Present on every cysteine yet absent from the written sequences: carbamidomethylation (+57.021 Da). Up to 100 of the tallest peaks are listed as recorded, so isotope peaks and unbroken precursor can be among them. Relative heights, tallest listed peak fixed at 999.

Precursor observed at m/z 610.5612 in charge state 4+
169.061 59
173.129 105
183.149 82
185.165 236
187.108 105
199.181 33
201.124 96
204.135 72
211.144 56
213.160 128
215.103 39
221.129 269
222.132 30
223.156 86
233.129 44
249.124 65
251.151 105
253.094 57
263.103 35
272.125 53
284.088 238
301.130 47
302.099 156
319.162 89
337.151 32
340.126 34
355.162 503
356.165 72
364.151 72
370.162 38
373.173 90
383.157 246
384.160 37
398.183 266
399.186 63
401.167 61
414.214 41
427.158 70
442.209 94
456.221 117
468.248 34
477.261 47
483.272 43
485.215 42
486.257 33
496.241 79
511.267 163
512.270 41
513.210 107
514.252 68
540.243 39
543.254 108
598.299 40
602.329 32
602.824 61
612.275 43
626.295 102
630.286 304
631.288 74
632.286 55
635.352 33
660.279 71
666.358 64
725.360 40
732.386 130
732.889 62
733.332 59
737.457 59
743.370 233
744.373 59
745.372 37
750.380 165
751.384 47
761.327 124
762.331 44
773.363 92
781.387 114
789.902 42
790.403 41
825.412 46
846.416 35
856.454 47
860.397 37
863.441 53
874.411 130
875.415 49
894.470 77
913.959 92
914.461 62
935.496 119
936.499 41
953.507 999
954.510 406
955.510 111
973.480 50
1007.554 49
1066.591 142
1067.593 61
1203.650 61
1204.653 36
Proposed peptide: EGDVLVTFDPYHIPIISSHDGK (99%)
Modifications: none | Monoisotopic mass: 2438.2118 Da | Precursor mass error: +1.6 ppm | Explained intensity: 76% | Bond coverage: 17 of 21 | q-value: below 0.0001 | From protein: DNA-directed RNA polymerase subunit beta' (rpoC, Q8RHI7) | Location: 964-985 | Species: Fusobacterium nucleatum | Residues whose order the peaks leave open: E1-D3, P10-Y11, G21-K22
What each peak is: y9 = 953.507, y9 M+1 = 954.510, y6 = 630.286, internal TF-28 = 221.129, internal PYH = 398.183, b4-18 = 383.157, b3-18 = 284.088, internal VL-28 = 185.165, y7 = 743.370, internal PYHI = 511.267, b3 = 302.099, y10 = 1066.591, y13(2+) = 732.386, internal VL = 213.160, y9-18 = 935.496, y4 = 456.221, y14-17(2+) = 781.387, y9 M+2 = 955.510, y5 = 543.254, internal DPYH = 513.210, y2-17 = 187.108, internal HI = 251.151, internal VT-28 = 173.129, internal VT = 201.124, y16(2+) = 913.959, a4 = 373.173, y3 = 319.162, internal HI-28 = 223.156, internal IP-28 = 183.149, b5-18 = 496.241, y6 M+1 = 631.288, y2 = 204.135, internal TFD = 364.151, internal SSHD = 427.158, b5 = 514.252, internal TF = 249.124, internal PYH M+1 = 399.186, y13(2+) M+1 = 732.889, y16(2+) M+1 = 914.461, b4 = 401.167, y10 M+1 = 1067.593, y11 = 1203.650, b2-18 = 169.061, y7 M+1 = 744.373, internal HD = 253.094, internal IP = 211.144, y6 M+2 = 632.286, y15(2+) = 863.441, internal GDV = 272.125, y8 = 856.454, y9(2+) = 477.261, internal YH = 301.130, y6-18 = 612.275, y14(2+) = 789.902, internal YHI = 414.214, y9-18 M+1 = 936.499, internal PYHI M+1 = 512.270, y14(2+) M+1 = 790.403, y7-18 = 725.360, internal DV = 215.103, b4-18 M+1 = 384.160, y7 M+2 = 745.372, y11 M+1 = 1204.653, internal FD = 263.103, internal SHD = 340.126, y9-18(2+) = 468.248, a5 = 486.257, internal PIISSH = 635.352, y11(2+) = 602.329, internal TF-28 M+1 = 222.132

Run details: The sample was obtained from Fusobacterium nucleatum subsp. nucleatum ATCC 23726. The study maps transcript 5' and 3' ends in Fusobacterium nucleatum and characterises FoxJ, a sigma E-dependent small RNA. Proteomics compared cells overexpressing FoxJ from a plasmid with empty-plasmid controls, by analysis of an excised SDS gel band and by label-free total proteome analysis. Peptides were produced with trypsin as the protease. Instrument used: Orbitrap Fusion. Fragmentation used: HCD.